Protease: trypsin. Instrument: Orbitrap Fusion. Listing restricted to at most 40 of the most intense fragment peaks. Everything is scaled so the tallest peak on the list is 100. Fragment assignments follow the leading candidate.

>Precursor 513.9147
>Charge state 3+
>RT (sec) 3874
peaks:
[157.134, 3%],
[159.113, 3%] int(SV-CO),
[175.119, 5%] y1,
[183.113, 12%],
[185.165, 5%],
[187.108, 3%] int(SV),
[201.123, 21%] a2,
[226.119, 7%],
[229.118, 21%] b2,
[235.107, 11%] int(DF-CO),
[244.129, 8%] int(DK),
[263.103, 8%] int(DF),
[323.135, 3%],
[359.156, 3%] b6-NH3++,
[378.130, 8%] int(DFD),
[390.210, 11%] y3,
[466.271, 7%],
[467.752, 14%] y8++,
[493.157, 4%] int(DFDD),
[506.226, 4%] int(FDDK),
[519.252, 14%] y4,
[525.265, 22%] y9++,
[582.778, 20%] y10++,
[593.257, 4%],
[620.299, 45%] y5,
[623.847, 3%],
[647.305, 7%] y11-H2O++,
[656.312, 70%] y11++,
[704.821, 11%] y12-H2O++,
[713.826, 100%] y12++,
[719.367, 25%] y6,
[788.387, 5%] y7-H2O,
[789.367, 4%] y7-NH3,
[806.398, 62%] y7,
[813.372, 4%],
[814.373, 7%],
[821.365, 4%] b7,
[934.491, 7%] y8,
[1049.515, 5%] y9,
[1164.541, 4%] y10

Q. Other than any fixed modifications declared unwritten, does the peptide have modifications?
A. No reportable modification.

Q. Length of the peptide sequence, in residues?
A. Residues: 13.

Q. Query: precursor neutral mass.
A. With 1.00728 as the proton mass, (m/z − 1.00728) × 3 = 1538.722 Da.

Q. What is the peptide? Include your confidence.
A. IDFDDKSVTENTR
Chance of being right: 0.99

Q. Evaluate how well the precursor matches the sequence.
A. Against the calculated m/z of 513.9144, the error is +0.7 ppm.

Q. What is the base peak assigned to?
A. The identity of the m/z 713.826 peak is y12++: the last 12 residues (DFDDKSVTENTR), charge 2+.

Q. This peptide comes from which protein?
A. Phosphoenolpyruvate carboxykinase (ATP) (pckA, A0A3E2VHP9, Enterocloster citroniae), residues 315 to 327; number of other genes with the same peptide: 2.